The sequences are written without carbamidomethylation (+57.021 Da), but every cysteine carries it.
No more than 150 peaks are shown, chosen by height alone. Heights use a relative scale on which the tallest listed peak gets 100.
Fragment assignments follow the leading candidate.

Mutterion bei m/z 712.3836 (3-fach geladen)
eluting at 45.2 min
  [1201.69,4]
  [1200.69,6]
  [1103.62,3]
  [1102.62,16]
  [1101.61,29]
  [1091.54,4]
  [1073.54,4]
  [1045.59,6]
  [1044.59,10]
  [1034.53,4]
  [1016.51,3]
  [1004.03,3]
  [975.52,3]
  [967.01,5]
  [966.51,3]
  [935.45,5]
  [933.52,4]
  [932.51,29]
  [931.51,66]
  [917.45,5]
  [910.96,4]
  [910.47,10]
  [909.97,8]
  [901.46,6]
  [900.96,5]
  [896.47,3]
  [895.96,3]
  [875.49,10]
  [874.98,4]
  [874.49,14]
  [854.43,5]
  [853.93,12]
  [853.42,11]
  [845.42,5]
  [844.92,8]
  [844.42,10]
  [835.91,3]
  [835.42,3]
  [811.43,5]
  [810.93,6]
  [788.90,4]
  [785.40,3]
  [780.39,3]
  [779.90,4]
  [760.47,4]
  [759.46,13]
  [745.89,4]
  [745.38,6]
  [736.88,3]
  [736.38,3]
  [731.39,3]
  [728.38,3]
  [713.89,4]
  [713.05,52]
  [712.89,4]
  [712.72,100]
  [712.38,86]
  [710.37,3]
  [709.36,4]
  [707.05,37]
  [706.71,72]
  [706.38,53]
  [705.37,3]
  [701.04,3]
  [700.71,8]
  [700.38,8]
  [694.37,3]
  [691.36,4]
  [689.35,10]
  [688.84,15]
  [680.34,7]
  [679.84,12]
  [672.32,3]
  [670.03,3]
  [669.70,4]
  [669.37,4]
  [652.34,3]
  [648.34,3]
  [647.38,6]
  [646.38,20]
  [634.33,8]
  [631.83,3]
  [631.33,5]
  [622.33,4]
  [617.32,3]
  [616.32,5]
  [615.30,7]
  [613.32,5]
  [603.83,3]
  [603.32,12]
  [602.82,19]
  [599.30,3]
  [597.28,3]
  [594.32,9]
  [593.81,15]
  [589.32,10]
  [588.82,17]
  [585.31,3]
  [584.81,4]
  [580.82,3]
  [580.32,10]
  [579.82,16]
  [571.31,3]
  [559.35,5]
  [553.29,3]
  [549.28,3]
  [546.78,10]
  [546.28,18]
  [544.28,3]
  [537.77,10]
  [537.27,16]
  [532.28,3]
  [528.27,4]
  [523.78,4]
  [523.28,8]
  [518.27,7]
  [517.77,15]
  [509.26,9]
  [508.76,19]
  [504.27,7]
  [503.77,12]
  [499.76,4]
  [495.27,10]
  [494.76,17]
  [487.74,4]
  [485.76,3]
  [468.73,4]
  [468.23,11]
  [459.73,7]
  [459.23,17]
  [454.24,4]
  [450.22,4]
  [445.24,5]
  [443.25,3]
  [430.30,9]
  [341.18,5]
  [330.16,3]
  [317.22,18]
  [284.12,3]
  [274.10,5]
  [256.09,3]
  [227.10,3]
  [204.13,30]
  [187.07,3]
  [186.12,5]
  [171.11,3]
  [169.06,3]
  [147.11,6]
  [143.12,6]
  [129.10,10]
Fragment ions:
| m/z | ion |
|---|---|
| 129.10 | y1-18 |
| 143.12 | internal-GL-28 |
| 147.11 | y1 |
| 169.06 | b2-18 |
| 171.11 | internal-GL |
| 186.12 | y2-18 |
| 187.07 | b2 |
| 204.13 | y2 |
| 227.10 | internal-PE |
| 256.09 | b3-18 |
| 274.10 | b3 |
| 284.12 | internal-GPE |
| 317.22 | y3 |
| 330.16 | internal-LSE |
| 430.30 | y4 |
| 443.25 | internal-LSEI |
| 459.23 | b9-18^2+ |
| 459.73 | b9-18^2+ M+1 |
| 468.23 | b9^2+ |
| 468.73 | b9^2+ M+1 |
| 508.76 | b10-18^2+ |
| 509.26 | b10-18^2+ M+1 |
| 517.77 | b10^2+ |
| 518.27 | b10^2+ M+1 |
| 537.27 | b11-18^2+ |
| 537.77 | b11-18^2+ M+1 |
| 546.28 | b11^2+ |
| 546.78 | b11^2+ M+1 |
| 559.35 | y5 |
| 593.81 | b12-18^2+ |
| 594.32 | b12-18^2+ M+1 |
| 602.82 | b12^2+ |
| 603.32 | b12^2+ M+1 |
| 603.83 | b12^2+ M+2 |
| 622.33 | b13-18^2+ |
| 631.33 | b13^2+ |
| 631.83 | b13^2+ M+1 |
| 634.33 | b6-18 |
| 646.38 | y6 |
| 647.38 | y6 M+1 |
| 652.34 | b6 |
| 669.37 | y20^3+ |
| 669.70 | y20^3+ M+1 |
| 670.03 | y20^3+ M+2 |
| 679.84 | b14-18^2+ |
| 680.34 | b14-18^2+ M+1 |
| 688.84 | b14^2+ |
| 689.35 | b14^2+ M+1 |
| 691.36 | b7-18 |
| 705.37 | y14-17^2+ |
| 706.38 | parent-18^3+ |
| 706.71 | parent-18^3+ M+1 |
| 707.05 | parent-18^3+ M+2 |
| 709.36 | b7 |
| 710.37 | b7 M+1 |
| 712.38 | parent^3+ |
| 712.72 | parent^3+ M+1 |
| 713.05 | parent^3+ M+2 |
| 736.38 | b15-18^2+ |
| 736.88 | b15-18^2+ M+1 |
| 745.38 | b15^2+ |
| 745.89 | b15^2+ M+1 |
| 759.46 | y7 |
| 760.47 | y7 M+1 |
| 779.90 | b16-18^2+ |
| 780.39 | b16-17^2+ |
| 788.90 | b16^2+ |
| 810.93 | y16^2+ |
| 811.43 | y16^2+ M+1 |
| 844.42 | b17-18^2+ |
| 844.92 | b17-18^2+ M+1 |
| 845.42 | b17-18^2+ M+2 |
| 853.42 | b17^2+ |
| 853.93 | b17^2+ M+1 |
| 854.43 | b17^2+ M+2 |
| 874.49 | y8 |
| 875.49 | y8 M+1 |
| 900.96 | b18-18^2+ |
| 901.46 | b18-18^2+ M+1 |
| 909.97 | b18^2+ |
| 910.47 | b18^2+ M+1 |
| 910.96 | b18^2+ M+2 |
| 917.45 | b9-18 |
| 931.51 | y9 |
| 932.51 | y9 M+1 |
| 933.52 | y9 M+2 |
| 935.45 | b9 |
| 966.51 | b19^2+ |
| 967.01 | b19^2+ M+1 |
| 1016.51 | b10-18 |
| 1034.53 | b10 |
| 1044.59 | y10 |
| 1045.59 | y10 M+1 |
| 1073.54 | b11-18 |
| 1091.54 | b11 |
| 1101.61 | y11 |
| 1102.62 | y11 M+1 |
| 1103.62 | y11 M+2 |
| 1200.69 | y12 |
| 1201.69 | y12 M+1 |
Peptide call: EGSLKHGPEVGLGDLSEIIGK - firm, 99%
Molecular formula: C93H155N25O32; Theoretical neutral mass: 2134.1270 Da; Bond coverage: 18 of 20; Order not shown by the fragments: L4-K5, P8-E9

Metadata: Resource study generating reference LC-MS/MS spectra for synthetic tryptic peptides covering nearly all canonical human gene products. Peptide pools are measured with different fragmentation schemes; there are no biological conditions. Precursor fragmentation: HCD. These are synthetic peptides, not a digest.